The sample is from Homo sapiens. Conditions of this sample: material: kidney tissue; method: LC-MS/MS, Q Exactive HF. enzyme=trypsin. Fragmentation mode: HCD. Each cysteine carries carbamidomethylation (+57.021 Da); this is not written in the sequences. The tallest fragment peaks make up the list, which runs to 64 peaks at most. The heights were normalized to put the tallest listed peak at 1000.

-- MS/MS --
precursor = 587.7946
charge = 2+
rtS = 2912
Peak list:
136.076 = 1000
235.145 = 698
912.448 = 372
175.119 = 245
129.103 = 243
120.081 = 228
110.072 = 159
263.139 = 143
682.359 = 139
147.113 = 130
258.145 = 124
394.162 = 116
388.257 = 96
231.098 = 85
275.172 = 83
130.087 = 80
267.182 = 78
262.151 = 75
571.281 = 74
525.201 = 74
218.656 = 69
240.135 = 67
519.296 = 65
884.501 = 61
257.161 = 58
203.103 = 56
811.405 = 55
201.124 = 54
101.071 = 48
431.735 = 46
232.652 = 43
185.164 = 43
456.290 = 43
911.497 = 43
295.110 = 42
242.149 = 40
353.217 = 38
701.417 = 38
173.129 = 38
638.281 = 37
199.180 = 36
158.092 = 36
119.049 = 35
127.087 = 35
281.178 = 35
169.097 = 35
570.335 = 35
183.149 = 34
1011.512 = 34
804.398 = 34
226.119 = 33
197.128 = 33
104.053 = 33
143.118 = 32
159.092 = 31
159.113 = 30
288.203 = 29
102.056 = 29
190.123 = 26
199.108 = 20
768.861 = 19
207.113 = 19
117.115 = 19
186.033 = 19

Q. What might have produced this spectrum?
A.
  YVTEYMLQK (prob. 99%)

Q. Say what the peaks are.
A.
- 101.071: imm. Q
- 102.056: imm. E
- 104.053: imm. M
- 129.103: y1-H2O
- 130.087: y1-NH3
- 136.076: imm. Y
- 147.113: y1
- 173.129: int VT-CO
- 201.124: int VT
- 203.103: int TE-CO
- 231.098: int TE
- 235.145: a2
- 242.149: int LQ
- 257.161: y2-H2O
- 258.145: y2-NH3
- 263.139: b2
- 275.172: y2
- 295.110: int YM
- 388.257: y3
- 394.162: int TEY
- 519.296: y4
- 525.201: int TEYM
- 638.281: b5-H2O
- 682.359: y5
- 811.405: y6
- 912.448: y7
- 1011.512: y8

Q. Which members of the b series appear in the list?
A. b2.

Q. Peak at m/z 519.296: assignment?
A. The peak at m/z 519.296 is assigned to y4, which represents the last 4 residues (MLQK), charge 1+.

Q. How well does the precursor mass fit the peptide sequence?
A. Error +0.6 ppm vs. calculated m/z 587.7943.

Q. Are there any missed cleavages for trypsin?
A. No.